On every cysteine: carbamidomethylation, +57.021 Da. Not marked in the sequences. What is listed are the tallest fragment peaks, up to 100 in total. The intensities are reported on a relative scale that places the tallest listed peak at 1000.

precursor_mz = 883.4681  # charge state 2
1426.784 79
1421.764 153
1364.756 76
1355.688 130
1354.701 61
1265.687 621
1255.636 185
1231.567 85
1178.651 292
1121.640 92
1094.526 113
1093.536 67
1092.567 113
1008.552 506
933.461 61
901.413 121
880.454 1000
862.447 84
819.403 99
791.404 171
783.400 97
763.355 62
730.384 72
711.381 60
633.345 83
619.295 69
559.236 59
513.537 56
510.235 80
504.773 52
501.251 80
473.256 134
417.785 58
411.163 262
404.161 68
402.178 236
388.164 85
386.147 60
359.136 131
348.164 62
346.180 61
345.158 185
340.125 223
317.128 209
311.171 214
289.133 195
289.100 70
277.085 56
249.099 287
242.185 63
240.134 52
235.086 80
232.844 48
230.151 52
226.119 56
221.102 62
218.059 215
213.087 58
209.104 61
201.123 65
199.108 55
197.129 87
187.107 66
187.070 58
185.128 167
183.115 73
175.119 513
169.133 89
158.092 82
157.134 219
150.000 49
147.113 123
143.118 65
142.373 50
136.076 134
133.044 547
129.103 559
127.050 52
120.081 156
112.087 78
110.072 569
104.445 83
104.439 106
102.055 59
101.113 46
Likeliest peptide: ALCGVSGIKPTYGTVSR
Certainty: 0.99
Mods: only the fixed ones
Elemental formula: C76H128N22O24S
Calculated mass: 1764.9193 Da
Error: +1.4 ppm
Protein match: Glutamyl-tRNA(Gln) amidotransferase subunit A (gatA, Q7WEV1)
Location: 187-203
Fragment ions:
175.119 → y1
783.400 → y7
880.454 → y8
1008.552 → y9
504.773 → y9++
1121.640 → y10
1178.651 → y11
1265.687 → y12
633.345 → y12++
1364.756 → y13
1421.764 → y14
711.381 → y14++
791.404 → y15++
185.128 → b2
345.158 → b3
402.178 → b4
501.251 → b5
158.092 → y1-NH3
862.447 → y8-H2O
157.134 → a2
473.256 → a5
317.128 → int CGV
404.161 → int CGVS
112.087 → imm R-NH3
133.044 → imm C(cam)
136.076 → imm Y

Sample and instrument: The sample derives from Bordetella bronchiseptica. Recorded for this sample: material: cells; medium: Stainer-Scholte medium. Proteins were cut into peptides with trypsin. Measured on Q Exactive.